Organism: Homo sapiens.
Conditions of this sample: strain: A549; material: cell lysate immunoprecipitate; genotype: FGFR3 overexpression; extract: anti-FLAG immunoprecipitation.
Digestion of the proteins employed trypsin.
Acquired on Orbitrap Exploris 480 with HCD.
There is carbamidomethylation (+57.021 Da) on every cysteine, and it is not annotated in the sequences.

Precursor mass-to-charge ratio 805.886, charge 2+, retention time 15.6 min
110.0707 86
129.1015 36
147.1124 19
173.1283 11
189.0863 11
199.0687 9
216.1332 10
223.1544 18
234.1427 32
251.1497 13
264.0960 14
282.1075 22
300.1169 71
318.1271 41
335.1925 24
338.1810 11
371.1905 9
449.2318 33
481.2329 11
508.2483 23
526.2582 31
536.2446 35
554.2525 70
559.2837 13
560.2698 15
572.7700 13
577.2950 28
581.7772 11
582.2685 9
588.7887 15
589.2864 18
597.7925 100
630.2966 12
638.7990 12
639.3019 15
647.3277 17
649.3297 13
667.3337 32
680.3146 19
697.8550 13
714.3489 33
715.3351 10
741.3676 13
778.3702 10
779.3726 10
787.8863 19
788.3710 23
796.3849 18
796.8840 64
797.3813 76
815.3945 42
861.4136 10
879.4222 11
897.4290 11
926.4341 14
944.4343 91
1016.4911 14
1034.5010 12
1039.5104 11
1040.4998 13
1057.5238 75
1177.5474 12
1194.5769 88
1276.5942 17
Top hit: ESTVHIETHQNTSK
Certainty: secure
PTMs: none | Calculated monoisotopic mass: 1609.7696 Da | Bond coverage: 13 of 13 | Measured neutral mass: 1609.757 Da | Order not shown by the fragments: none
Identified fragments: {"H immonium": 110.0707, "y1-18": 129.1015, "y1": 147.1124, "a2": 189.0863, "b2-18": 199.0687, "y2-18": 216.1332, "internal-HI-28": 223.1544, "y2": 234.1427, "internal-HI": 251.1497, "b3-18": 300.1169, "b3": 318.1271, "y3": 335.1925, "internal-TVH": 338.1810, "y4": 449.2318, "a5": 526.2582, "b5-18": 536.2446, "b5": 554.2525, "y5-18": 559.2837, "y5-17": 560.2698, "b10-18(2+)": 572.7700, "y5": 577.2950, "b10(2+)": 581.7772, "y10-18(2+)": 588.7887, "y10-17(2+)": 589.2864, "y10(2+)": 597.7925, "b11-17(2+)": 630.2966, "b11(2+)": 638.7990, "b11(2+) M+1": 639.3019, "y11(2+)": 647.3277, "b6-18": 649.3297, "b6": 667.3337, "b12-18(2+)": 680.3146, "y12(2+)": 697.8550, "y6": 714.3489, "y13(2+)": 741.3676, "b7-18": 778.3702, "b7": 796.3849, "p-18(2+)": 796.8840, "p-17(2+)": 797.3813, "y7": 815.3945, "b8-18": 879.4222, "b8": 897.4290, "y8-18": 926.4341, "y8": 944.4343, "b9-18": 1016.4911, "b9": 1034.5010, "y9-18": 1039.5104, "y9-17": 1040.4998, "y9": 1057.5238, "y10-17": 1177.5474, "y10": 1194.5769, "b11": 1276.5942}